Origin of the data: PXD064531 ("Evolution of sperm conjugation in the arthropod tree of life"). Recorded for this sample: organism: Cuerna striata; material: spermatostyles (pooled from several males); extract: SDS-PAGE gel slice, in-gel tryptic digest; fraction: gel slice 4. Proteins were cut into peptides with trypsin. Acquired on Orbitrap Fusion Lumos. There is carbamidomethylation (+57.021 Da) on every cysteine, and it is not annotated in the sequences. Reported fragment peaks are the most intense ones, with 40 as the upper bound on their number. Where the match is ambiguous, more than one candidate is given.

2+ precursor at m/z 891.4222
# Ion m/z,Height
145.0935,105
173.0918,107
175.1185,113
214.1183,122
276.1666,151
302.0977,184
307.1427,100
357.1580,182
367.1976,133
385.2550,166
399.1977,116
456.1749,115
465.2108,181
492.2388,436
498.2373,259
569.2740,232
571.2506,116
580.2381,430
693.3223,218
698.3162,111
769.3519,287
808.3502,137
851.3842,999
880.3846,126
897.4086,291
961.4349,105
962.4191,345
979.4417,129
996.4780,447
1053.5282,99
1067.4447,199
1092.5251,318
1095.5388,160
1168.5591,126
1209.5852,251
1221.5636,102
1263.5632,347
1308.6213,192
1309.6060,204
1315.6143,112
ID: TADGEVNVVQAEAMGYK
Confidence: 0.99
PTMs: none
Theoretical neutral mass: 1780.8302 Da
Precursor error: -0.2 ppm
Matched intensity: 33%
Bonds covered: 10 of 16
Source protein: Nucleoplasmin core domain-containing protein (g.9438, A0A1B6FT77)
Measured neutral mass: 1780.830 Da
Residues the ladder does not order: T1-A2, D3-V6, G15-K17
Marked peaks:
367.1976,y3
498.2373,y4
569.2740,y5
698.3162,y6
769.3519,y7
897.4086,y8
996.4780,y9
1095.5388,y10
1209.5852,y11
173.0918,b2
880.3846,y8-NH3
979.4417,y9-NH3
456.1749,b5-H2O
302.0977,int(DGE)